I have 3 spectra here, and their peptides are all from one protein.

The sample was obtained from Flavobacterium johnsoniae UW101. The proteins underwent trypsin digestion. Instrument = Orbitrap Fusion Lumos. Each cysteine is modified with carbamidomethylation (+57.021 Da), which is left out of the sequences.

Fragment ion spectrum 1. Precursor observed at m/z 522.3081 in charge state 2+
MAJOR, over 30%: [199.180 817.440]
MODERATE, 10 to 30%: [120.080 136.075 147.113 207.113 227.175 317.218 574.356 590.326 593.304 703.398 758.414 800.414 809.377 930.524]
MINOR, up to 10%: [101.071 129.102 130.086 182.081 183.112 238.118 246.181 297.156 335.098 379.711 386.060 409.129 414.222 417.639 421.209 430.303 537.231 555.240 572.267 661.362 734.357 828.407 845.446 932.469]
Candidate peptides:
* IINEGSLAVK (0.99)
Marked peaks:
mz,ion
129.10,y1-H2O
130.09,y1-NH3
147.11,y1
199.18,a2
227.18,b2
246.18,y2
317.22,y3
430.30,y4
574.36,y6
703.40,y7
800.41,y8-NH3
817.44,y8
930.52,y9
Probably co-isolated: LSSPATLNSR [z=2] - y5 590.33, y6 661.36, y7 758.41, y8 845.45

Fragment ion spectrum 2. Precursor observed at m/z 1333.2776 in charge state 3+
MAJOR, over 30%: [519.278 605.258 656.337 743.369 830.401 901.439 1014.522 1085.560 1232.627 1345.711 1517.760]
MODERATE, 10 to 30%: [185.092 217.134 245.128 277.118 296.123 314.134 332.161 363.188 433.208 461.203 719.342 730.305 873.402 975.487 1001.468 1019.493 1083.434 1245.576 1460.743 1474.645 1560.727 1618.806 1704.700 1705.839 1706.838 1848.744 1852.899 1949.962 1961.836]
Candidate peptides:
* ETTFESALASHANDDDSGISPFSTGDLFALASSHGVTDK (0.99)
Marked peaks:
mz,ion
185.09,int. SP
217.13,int. PF-CO
245.13,int. PF
277.12,int. FE
314.13,b3-H2O
332.16,int. SPF
363.19,y3
433.21,int. PFST
461.20,b4-H2O
519.28,y5
605.26,int. PFSTGD
656.34,y6
743.37,y7
830.40,y8
901.44,y9
975.49,y19^2
1014.52,y10
1085.56,y11
1232.63,y12
1245.58,b12
1345.71,y13
1460.74,y14
1474.65,b14
1517.76,y15
1618.81,y16
1704.70,b16
1705.84,y17
1706.84,y17 M+1
1848.74,b18
1852.90,y18
1949.96,y19
1961.84,b19

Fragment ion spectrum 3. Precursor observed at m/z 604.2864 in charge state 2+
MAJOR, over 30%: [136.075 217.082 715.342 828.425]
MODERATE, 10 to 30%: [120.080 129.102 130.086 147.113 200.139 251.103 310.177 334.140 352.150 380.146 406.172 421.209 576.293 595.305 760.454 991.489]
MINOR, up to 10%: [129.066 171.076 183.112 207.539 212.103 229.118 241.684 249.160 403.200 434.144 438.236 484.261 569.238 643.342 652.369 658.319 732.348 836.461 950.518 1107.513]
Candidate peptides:
* TDYLGGYQYK (0.99)
Marked peaks:
mz,ion
129.10,y1-H2O
130.09,y1-NH3
136.08,imm. Y
147.11,y1
217.08,b2
310.18,y2
352.15,a3
380.15,b3
406.17,int. GGYQ
421.21,y3-NH3
438.24,y3
658.32,y5
715.34,y6
828.43,y7
991.49,y8

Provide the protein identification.
YD repeat-containing protein (Fjoh_3729, A5FDH8).